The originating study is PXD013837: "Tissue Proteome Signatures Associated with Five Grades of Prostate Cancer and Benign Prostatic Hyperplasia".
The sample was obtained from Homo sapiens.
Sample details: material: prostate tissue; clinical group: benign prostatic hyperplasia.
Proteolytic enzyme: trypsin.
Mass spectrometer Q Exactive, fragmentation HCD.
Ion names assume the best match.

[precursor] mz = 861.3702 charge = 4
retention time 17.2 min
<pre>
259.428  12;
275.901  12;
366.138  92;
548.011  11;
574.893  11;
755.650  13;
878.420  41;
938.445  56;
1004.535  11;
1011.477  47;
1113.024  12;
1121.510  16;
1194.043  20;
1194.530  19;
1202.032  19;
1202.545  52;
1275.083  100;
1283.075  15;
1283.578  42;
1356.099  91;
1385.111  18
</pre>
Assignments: no assignments
Candidates: no confident match